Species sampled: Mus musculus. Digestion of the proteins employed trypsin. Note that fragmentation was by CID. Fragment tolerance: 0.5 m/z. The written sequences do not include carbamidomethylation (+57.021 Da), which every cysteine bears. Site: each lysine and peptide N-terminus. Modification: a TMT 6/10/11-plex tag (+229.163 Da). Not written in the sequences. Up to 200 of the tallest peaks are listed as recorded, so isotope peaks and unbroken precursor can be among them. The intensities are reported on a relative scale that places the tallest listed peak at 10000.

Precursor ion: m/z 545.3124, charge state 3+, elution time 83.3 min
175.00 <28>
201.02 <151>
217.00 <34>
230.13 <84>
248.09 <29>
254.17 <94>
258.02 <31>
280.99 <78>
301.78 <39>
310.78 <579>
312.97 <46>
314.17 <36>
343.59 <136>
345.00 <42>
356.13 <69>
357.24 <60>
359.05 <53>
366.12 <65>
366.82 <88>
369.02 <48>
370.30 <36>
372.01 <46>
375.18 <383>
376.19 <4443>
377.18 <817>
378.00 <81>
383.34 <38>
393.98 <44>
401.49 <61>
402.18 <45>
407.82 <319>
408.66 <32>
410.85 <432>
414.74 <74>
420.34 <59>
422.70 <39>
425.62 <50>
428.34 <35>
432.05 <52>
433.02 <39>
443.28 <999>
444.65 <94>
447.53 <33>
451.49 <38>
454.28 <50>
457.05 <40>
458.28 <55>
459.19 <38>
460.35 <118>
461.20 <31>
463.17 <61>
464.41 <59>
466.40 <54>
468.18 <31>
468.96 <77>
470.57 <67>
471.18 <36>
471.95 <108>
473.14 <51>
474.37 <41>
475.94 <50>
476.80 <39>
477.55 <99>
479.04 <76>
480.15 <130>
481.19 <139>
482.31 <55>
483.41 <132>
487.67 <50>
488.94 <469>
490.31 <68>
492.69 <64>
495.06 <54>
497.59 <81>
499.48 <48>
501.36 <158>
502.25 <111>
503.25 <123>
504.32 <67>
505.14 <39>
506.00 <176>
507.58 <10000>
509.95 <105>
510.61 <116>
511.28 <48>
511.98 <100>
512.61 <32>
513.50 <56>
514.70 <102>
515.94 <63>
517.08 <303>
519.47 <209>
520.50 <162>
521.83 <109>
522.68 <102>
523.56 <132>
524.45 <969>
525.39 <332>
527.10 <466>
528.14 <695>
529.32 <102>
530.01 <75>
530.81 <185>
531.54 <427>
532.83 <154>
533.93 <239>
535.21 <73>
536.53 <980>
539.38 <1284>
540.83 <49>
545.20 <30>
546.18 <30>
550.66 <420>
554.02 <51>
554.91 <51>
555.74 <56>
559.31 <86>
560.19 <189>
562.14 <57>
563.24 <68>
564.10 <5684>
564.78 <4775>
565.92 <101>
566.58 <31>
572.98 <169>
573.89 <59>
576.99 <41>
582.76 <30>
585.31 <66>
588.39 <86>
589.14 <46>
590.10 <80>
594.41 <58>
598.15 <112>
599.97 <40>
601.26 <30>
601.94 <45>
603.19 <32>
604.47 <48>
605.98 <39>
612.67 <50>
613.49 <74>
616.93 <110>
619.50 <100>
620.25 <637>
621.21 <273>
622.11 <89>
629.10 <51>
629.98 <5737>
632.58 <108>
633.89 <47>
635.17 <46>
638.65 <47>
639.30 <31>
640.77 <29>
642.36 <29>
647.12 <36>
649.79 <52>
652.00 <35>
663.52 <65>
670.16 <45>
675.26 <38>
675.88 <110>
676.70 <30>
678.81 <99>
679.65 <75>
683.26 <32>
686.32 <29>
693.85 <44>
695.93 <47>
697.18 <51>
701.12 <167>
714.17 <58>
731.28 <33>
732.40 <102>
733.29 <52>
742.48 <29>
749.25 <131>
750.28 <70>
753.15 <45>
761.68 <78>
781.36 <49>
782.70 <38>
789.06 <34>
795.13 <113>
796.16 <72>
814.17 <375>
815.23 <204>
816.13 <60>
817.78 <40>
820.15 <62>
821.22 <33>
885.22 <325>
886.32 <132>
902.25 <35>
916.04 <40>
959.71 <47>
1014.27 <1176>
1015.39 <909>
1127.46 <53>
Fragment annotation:
y1 376.19
y3 620.25
y3 2+ 310.78
y4 2+ 375.18
y5 2+ 410.85
y7 2+ 524.45
b5 814.17
b5 2+ 407.82
b6 885.22
b6 2+ 443.28
b7 1014.27
b7 2+ 507.58
b8 2+ 564.10
b9 2+ 629.98
precursor-H2O 3+ 539.38
y1 isotope 377.18
y3 isotope 621.21
b5 isotope 815.23
b6 isotope 886.32
b7 isotope 1015.39
Peptide: LENDIAEIMK (confidence 99%)
Mods: only the fixed ones | Bonds covered: 6 of 9 | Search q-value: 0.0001 | Source protein: CAP-Gly domain-containing linker protein 1 (Clip1, Q922J3) | Protein positions: 879-888 | Protein's organism: Mus musculus | Order not fixed by the main ion series: L1-N3, D4-I5